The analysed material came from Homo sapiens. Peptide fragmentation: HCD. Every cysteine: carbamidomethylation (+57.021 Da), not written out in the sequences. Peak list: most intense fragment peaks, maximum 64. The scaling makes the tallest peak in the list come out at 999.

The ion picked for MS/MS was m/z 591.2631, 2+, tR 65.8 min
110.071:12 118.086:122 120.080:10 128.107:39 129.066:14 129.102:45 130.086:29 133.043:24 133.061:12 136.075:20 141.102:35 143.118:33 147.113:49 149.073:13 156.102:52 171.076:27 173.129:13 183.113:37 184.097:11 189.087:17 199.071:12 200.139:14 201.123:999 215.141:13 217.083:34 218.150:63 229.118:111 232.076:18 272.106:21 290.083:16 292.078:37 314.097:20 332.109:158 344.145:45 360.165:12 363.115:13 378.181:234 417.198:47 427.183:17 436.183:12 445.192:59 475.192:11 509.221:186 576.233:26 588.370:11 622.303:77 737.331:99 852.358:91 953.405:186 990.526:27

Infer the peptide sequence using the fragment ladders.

The uncharged mass of the precursor at m/z 591.2631 (2+) is 1180.512 Da.

Take water plus a proton (19.018) as the start and read the y series from the C-terminus:
y1 147.113: +128.095 = K
y2 218.150: +71.037 = A
y3 378.181: +160.031 = C(+57.02)
y4 509.221: +131.040 = M
y5 622.303: +113.082 = L/I
y6 737.331: +115.028 = D
y7 852.358: +115.027 = D
y8 953.405: +101.047 = T
From: last y ion; to: whole peptide (MH+); difference: 228.11 = maybe D + L/I, or E + V; order not shown

b series | from N-terminus | start H+ (1.007):
b2 229.118: +228.111 = maybe D + L/I, or E + V, or M + P; order not shown
b4 445.192: +216.074 = maybe D + T, or E + S; order not shown

What the steps support is [228.111]TDDLMCAK; they leave the rest open. Leu and Ile weigh the same, so both are written L.

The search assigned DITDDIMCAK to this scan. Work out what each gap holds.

The gap of 228.111 is DI, calculated 228.111.
Calculated mass 1180.510 Da; observed 1180.512 Da.

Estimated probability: 0.99
Ion assignments: a2 201.123, y3 378.181, y8 953.405, y4 509.221, int TDD 332.109, b2 229.118, y6 737.331, y7 852.358, y5 622.303, y2 218.150, b4 445.192, y1 147.113, a4 417.198, int DDI 344.145, y1-H2O 129.102, int MC 292.078, int TD 217.083, y1-NH3 130.086, C(cam) immonium 133.043, int TDD-H2O 314.097, int CA 232.076, int TD-CO 189.087, b4-H2O 427.183, y2-H2O 200.139, int MCA 363.115, int IT 215.141, y6-H2O++ 360.165, int TD-H2O 199.071